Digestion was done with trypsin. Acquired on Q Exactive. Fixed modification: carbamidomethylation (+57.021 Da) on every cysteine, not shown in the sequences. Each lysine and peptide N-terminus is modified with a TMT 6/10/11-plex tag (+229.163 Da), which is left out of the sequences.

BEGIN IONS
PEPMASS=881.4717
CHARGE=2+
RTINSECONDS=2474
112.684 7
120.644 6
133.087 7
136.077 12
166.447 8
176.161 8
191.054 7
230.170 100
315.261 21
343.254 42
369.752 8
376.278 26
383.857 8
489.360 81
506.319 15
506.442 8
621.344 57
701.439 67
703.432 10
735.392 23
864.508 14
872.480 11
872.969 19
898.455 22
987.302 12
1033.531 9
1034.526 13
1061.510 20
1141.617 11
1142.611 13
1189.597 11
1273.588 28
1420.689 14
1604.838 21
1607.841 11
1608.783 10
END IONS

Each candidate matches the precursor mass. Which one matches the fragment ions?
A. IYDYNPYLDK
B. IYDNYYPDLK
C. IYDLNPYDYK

B, sequence IYDNYYPDLK. Matches (b and y ions) = 7 for A, 12 for B and 5 for C.

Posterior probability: 99%
Explained peaks:
ion	m/z
imm(Y)	136.077
cleaved tag	230.170
a1	315.261
b1	343.254
y1	376.278
y2	489.360
b2	506.319
b3	621.344
y4	701.439
b4	735.392
y5	864.508
precursor-H2O 2+	872.480
precursor-NH3 2+	872.969
b5	898.455
b6	1061.510
y7	1141.617
y7 isotope	1142.611
b8	1273.588